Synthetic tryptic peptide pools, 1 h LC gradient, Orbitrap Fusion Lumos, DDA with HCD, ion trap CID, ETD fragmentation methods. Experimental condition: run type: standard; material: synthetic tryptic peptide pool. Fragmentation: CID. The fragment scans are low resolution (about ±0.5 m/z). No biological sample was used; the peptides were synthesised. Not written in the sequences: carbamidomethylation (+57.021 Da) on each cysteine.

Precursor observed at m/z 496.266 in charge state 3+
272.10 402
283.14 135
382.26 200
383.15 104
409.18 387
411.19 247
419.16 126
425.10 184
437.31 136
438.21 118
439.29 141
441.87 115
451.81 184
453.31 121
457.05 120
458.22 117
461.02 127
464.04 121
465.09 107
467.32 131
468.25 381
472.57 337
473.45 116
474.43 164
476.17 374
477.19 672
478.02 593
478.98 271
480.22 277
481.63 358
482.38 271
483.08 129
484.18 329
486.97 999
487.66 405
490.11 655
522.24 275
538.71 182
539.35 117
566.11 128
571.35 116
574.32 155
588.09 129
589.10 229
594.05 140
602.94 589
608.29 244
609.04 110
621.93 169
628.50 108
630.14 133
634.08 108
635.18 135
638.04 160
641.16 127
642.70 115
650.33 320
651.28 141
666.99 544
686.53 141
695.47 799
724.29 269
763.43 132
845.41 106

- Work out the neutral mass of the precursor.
  Computed: 1485.776 Da. Method: (m/z − 1.00728) × 3.

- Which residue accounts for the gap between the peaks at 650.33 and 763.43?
  The gap equals 113.10 and corresponds to leucine or isoleucine (L/I), which has a residue mass of 113.08.

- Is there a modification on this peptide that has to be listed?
  No reportable modification.

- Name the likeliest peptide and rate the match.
  PGGAGASPELQLHPR, 99%

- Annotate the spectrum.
    272.10 y2
  409.18 y3
  522.24 y4
  650.33 y5
  763.43 y6
  538.71 y9(2+)
  574.32 y10(2+)
  602.94 y11(2+)
  666.99 y13(2+)
  695.47 y14(2+)
  283.14 b4
  411.19 b6
  724.29 b9
  419.16 b10(2+)
  608.29 b13(2+)
  480.22 b7-H2O
  651.28 y5 iso1

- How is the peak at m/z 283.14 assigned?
  m/z 283.14 is due to b4, that is, the first 4 residues (PGGA), charge 1+.

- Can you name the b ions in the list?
  b4, b6, b9, b10 and b13.